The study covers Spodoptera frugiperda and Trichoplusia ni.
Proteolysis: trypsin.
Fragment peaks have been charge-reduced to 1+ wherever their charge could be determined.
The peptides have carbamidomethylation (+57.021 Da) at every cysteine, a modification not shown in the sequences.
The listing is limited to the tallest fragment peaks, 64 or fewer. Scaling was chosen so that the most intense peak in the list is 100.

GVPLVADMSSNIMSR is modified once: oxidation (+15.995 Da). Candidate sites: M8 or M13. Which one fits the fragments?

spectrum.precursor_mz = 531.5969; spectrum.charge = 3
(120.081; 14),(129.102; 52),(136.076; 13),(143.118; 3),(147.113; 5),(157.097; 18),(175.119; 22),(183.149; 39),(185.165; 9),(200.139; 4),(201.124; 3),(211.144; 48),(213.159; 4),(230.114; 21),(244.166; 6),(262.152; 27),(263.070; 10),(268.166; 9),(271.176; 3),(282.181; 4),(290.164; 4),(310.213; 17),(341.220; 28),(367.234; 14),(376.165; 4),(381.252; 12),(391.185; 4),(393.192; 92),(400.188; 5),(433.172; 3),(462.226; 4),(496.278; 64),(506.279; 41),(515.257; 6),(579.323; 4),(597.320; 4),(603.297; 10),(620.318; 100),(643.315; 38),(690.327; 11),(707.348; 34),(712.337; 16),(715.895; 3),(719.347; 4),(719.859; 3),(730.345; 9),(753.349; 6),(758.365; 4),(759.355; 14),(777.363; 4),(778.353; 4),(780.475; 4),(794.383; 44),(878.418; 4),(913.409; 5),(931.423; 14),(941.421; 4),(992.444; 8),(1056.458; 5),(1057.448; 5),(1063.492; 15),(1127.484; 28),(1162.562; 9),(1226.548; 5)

Judged by y3 at 393.192, y5 at 620.318 and y7 at 794.383, the fit is to M8 and not to M13. The modification is on M8: GVPLVADM[Oxidation]SSNIMSR.

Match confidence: 99%
Matched peaks: a2 (129.10), b2 (157.10), y1 (175.12), PL-28 internal (183.15), LV-28 internal (185.17), PL internal (211.14), LV internal (213.16), y2 (262.15), DM[Oxidation] internal (263.07), VPL internal (310.21), b4 (367.23), y3-17 (376.17), PLVA internal (381.25), y3 (393.19), VADM[Oxidation] internal (433.17), PLVAD internal (496.28), y4 (506.28), y5-17 (603.30), y5 (620.32), PLVADM[Oxidation] internal (643.32), y6-17 (690.33), y6 (707.35), y7-17 (777.36), y7 (794.38), y8 (941.42), y9-64 (992.44), y9 (1056.46), y10-64 (1063.49), y10 (1127.48), y11 (1226.55)